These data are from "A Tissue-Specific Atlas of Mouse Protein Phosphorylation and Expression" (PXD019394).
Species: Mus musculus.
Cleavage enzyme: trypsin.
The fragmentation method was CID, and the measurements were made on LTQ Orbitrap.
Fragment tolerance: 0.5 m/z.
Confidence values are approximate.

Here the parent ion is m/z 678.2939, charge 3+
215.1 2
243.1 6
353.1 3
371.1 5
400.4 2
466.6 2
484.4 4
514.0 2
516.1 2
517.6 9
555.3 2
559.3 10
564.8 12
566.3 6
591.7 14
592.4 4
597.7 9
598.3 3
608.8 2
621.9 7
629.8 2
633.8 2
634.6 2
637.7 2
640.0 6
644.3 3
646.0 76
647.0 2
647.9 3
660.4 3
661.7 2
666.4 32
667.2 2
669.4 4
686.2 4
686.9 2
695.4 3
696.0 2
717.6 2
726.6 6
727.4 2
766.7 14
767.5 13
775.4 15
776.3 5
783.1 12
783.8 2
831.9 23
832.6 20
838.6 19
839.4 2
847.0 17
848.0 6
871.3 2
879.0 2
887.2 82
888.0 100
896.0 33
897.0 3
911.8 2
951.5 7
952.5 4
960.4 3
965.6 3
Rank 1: LEQLC(cam)EEFS(ph)EEERVR, probability 0.99
Modified residues: carbamidomethylation on C5 and phosphorylation on S9
Error: -0.5 ppm
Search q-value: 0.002
Source protein: Gametogenetin-binding protein 2 (Ggnbp2, Q5SV77)
Protein positions: 352-366
Observed mass: 2031.860 Da
Peak assignments:
  215.1 a2
  243.1 b2
  353.1 b3-H2O
  371.1 b3
  517.6 y11 3+ or y8-H3PO4 2+
  559.3 y4
  566.3 y8 2+
  591.7 y13-H2O 3+
  597.7 y13 3+
  644.3 b5
  646.0 prec-H3PO4 3+
  695.4 y10 2+
  726.6 y11-H3PO4 2+
  766.7 y11-H2O 2+ or y11-NH3 2+
  775.4 y11 2+
  783.1 y12-H3PO4 2+
  831.9 y12 2+ or b13-H3PO4 2+
  847.0 y13-H3PO4 2+
  896.0 y13 2+
  960.4 y14 2+